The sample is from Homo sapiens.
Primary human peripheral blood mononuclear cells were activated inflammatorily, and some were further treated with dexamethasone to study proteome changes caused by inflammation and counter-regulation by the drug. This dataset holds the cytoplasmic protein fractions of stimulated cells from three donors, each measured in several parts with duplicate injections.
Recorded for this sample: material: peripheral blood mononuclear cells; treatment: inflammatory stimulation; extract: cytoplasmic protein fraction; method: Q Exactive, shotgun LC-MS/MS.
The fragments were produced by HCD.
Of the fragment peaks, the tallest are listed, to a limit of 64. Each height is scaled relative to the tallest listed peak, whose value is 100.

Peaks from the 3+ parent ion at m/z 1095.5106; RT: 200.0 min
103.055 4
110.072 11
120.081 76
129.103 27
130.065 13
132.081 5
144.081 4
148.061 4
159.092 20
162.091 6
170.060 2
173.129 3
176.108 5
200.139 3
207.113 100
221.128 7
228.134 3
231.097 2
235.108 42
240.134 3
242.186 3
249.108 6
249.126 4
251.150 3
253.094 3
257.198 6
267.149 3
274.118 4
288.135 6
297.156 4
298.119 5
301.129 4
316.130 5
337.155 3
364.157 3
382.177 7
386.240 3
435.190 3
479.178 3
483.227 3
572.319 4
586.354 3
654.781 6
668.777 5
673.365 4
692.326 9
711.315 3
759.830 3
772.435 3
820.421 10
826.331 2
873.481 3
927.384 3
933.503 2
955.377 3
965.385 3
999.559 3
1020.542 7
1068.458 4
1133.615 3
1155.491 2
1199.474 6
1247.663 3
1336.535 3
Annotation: 148.061 [y1 +E] | 249.108 [y2 +T] | 435.190 [y3 +W] | 692.326 [y5 +KE] | 820.421 [y6 +K] | 933.503 [y7 +I] | 1020.542 [y8 +S] | 1133.615 [y9 +L] | 1247.663 [y10 +N] | 235.108 [b2 +SF] | 382.177 [b3 +F] | 483.227 [b4 +T] | 1199.474 [b10] | 1336.535 [b11 +H] | 668.777 [b11^2] | 231.097 [y2-H2O] | 759.830 [b13-H2O^2] | 207.113 [a2] | 200.139 [internal-NL-CO] | 228.134 [internal-NL] | 242.186 [internal-IK] | 251.150 [internal-HL] | 253.094 [internal-DH] | 257.198 [internal-KK] | 274.118 [internal-SW] | 288.135 [internal-WT] | 298.119 [internal-WE-H2O] | 301.129 [internal-WN] | 316.130 [internal-WE] | 386.240 [internal-KKE] | 479.178 [internal-FTDD] | 572.319 [internal-KKEW] | 110.072 [imm. H] | 120.081 [imm. F] | 159.092 [imm. W]
ID: SFFTDDDKQDHLSWEWNLSIKKEWTE (prob. 99%)
Precursor mass error: +0.0 ppm
Intensity explained: 73%
Species: Homo sapiens
Residues the ladder does not order: S1-F2, D5-D10, L12-W16, K22-E23